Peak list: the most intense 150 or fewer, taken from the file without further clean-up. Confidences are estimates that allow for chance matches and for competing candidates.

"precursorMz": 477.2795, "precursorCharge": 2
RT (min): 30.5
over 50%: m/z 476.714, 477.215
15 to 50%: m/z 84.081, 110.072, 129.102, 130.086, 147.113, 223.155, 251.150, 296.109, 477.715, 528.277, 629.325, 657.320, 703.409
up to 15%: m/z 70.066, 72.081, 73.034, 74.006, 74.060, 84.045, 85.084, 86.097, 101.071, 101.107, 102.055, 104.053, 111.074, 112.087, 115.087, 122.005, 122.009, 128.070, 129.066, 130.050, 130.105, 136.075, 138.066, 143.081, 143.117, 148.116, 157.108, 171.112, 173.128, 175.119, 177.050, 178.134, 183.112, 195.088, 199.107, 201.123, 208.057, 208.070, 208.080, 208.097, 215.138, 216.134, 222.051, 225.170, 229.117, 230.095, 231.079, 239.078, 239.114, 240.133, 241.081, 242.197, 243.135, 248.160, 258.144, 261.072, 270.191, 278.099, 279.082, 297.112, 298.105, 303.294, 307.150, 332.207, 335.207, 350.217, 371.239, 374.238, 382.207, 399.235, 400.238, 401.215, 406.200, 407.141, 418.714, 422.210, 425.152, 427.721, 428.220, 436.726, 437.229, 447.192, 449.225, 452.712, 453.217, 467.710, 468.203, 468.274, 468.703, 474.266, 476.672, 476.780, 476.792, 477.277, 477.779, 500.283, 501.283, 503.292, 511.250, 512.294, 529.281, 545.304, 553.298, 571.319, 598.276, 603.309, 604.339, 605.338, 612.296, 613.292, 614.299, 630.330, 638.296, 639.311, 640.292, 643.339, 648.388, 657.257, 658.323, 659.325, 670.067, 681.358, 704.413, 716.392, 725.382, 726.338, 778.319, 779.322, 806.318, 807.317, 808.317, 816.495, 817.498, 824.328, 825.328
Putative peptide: HLVTSQIR (0.98)
Mods: none | Chemical formula: C41H72N14O12 | Calculated mass: 952.5454 Da | Precursor error: -1.0 ppm | Intensity explained: 19%
What each peak is: 110.072 is Imm-H; 703.409 is y6; 251.150 is b2; 223.155 is a2; 477.277 is parent++; 399.235 is y3-NH3; 84.045 is Imm-Q-NH3; 477.779 is parent++ M+1; 86.097 is Imm-L/I; 72.081 is Imm-V; 604.339 is y5; 816.495 is y7; 704.413 is y6 M+1; 175.119 is y1; 101.071 is Imm-Q; 270.191 is y2-H2O; 157.108 is y1-H2O; 332.207 is b3-H2O; 468.274 is parent-H2O++; 400.238 is y3-NH3 M+1; 112.087 is Imm-R-NH3; 503.292 is y4; 817.498 is y7 M+1; 74.060 is Imm-T; 350.217 is b3; 605.338 is y5 M+1; 111.074 is Imm-H M+1

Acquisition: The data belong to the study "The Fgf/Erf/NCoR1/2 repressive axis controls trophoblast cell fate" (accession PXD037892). The sample was obtained from Mus musculus. Recorded for this sample: strain: TSGFP trophoblast stem cell line; material: trophoblast stem cells; genotype: Tbl1x-3xFlag overexpression; treatment: PD0325901; dose: 3 µM; extract: anti-FLAG co-immunoprecipitation of nuclear extract, on-bead digest; method: Q Exactive HF. Enzyme: trypsin. Ion dissociation was performed by HCD.